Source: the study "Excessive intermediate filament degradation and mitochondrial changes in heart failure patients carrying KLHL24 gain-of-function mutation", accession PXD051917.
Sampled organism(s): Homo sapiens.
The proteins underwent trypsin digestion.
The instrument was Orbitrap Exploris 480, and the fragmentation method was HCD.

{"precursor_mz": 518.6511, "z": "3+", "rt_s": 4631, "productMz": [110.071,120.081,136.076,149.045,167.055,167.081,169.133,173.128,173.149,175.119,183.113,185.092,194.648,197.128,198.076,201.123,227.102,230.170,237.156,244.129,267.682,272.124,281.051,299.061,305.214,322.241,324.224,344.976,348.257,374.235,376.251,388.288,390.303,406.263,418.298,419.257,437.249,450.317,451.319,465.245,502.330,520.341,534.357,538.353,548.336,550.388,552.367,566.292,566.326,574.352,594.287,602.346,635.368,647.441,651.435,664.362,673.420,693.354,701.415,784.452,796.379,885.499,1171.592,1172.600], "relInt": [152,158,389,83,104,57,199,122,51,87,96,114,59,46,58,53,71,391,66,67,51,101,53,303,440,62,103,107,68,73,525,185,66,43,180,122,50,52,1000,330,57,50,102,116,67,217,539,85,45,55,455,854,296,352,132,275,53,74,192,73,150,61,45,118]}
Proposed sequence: (tmtpro)-APEVTTVTK(tmtpro)
Estimated probability: 99%
PTMs: a TMTpro tag on the N-terminus and a TMTpro tag on K9 | Bonds covered: 6 of 8 | Observed mass: 1552.931 Da | Residues whose order the peaks leave open: P2-E3
Fragment ions: 451.319 = y1; 602.346 = b3; 552.367 = y2; 376.251 = b1; 305.214 = intact tag; 701.415 = b4; 651.435 = y3; 534.357 = y2-18; 784.452 = b5-18; 348.257 = a1; 885.499 = b6-18; 574.352 = a3; 673.420 = a4; 267.682 = y2-18^2